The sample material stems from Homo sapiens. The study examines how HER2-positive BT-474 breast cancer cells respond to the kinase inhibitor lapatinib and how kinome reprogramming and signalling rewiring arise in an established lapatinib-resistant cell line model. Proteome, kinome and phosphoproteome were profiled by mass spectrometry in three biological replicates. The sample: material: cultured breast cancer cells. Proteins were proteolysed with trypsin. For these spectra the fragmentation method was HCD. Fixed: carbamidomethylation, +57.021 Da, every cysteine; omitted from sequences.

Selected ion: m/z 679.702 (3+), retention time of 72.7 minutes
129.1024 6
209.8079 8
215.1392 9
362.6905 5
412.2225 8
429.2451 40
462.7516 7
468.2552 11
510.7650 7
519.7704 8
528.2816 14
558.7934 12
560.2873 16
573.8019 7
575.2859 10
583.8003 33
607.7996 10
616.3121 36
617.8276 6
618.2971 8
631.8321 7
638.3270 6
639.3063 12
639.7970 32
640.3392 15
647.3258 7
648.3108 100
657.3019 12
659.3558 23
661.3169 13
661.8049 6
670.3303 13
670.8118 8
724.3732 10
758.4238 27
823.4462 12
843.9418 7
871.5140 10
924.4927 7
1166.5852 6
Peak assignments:
* 429.2451 = y5
* 560.2873 = y6 +M
* 659.3558 = y7 +V
* 758.4238 = y8 +V
* 871.5140 = y9 +L
* 724.3732 = b6
* 362.6905 = b6++
* 823.4462 = b7 +V
* 412.2225 = b7++
* 924.4927 = b8 +T
* 462.7516 = b8++
* 519.7704 = b9++ +N
* 1166.5852 = b10 +Q
* 583.8003 = b10++
* 640.3392 = b11++ +L
* 129.1024 = y1-H2O
* 510.7650 = b9-H2O++
* 575.2859 = b10-NH3++
* 631.8321 = b11-NH3++
* 215.1392 = int(TL)
ID: RHTLSEVTNQLVVMPGAGK
Posterior probability: 99%
Modified residues: none
Molecular formula: C87H149N27O27S
Matched intensity: 45%
Cleavages seen: 9 of 18
Observed mass: 2036.084 Da
Stretches of unproven order: R1-E6, P15-K19